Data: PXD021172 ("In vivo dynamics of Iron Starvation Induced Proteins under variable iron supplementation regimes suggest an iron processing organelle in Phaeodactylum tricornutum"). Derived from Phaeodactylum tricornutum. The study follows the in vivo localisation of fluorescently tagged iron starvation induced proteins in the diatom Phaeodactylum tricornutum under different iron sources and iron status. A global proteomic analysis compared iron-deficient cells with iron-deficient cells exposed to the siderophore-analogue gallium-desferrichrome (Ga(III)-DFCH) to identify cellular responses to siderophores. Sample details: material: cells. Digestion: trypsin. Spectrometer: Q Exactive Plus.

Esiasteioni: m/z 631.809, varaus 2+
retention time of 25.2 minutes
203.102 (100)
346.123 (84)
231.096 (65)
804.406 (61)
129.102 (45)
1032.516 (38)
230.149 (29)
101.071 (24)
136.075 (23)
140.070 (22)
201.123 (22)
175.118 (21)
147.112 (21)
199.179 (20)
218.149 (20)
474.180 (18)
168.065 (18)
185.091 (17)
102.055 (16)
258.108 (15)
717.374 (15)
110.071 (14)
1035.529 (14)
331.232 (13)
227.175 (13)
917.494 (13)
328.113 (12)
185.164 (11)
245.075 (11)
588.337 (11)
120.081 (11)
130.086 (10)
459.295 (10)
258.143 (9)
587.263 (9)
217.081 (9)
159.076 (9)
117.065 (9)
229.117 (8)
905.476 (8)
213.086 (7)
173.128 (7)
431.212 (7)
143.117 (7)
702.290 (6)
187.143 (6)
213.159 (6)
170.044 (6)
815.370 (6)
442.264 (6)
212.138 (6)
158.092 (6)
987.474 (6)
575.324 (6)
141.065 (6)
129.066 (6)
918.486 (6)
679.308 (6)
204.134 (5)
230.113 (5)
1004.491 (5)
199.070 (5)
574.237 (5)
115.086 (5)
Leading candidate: TEDISEEQIAK
Estimated confidence: 0.99
Mods: none | Elemental formula: C52H87N13O23 | Theoretical neutral mass: 1261.6038 Da | Matched intensity: 64% | Source protein: eIF3a PCI domain-containing protein (PTTT1_LOCUS14259, A0A8J9S3E1) | Position in protein: 446-456
Annotation:
203.102 (100) <a2>
346.123 (84) <b3>
231.096 (65) <b2>
804.406 (61) <y7>
129.102 (45) <y1-H2O>
1032.516 (38) <y9>
230.149 (29) <?>
101.071 (24) <Imm-Q>
136.075 (23) <?>
140.070 (22) <?>
201.123 (22) <y2-NH3>
175.118 (21) <?>
147.112 (21) <y1>
199.179 (20) <?>
218.149 (20) <y2>
474.180 (18) <int. SEEQ>
168.065 (18) <?>
185.091 (17) <?>
102.055 (16) <Imm-E>
258.108 (15) <int. EQ>
717.374 (15) <y6>
110.071 (14) <?>
1035.529 (14) <?>
331.232 (13) <y3>
227.175 (13) <?>
917.494 (13) <y8>
328.113 (12) <b3-H2O>
185.164 (11) <?>
245.075 (11) <int. ED>
588.337 (11) <y5>
120.081 (11) <?>
130.086 (10) <y1-NH3>
459.295 (10) <y4>
258.143 (9) <?>
587.263 (9) <?>
217.081 (9) <int. SE>
159.076 (9) <?>
117.065 (9) <?>
229.117 (8) <int. DI>
905.476 (8) <?>
213.086 (7) <b2-H2O>
173.128 (7) <?>
431.212 (7) <?>
143.117 (7) <?>
702.290 (6) <?>
187.143 (6) <?>
213.159 (6) <?>
170.044 (6) <?>
815.370 (6) <?>
442.264 (6) <y4-NH3>
212.138 (6) <?>
158.092 (6) <?>
987.474 (6) <?>
575.324 (6) <?>
141.065 (6) <?>
129.066 (6) <?>
918.486 (6) <?>
679.308 (6) <?>
204.134 (5) <?>
230.113 (5) <int. EQ-CO>
1004.491 (5) <?>
199.070 (5) <int. SE-H2O>
574.237 (5) <?>
115.086 (5) <?>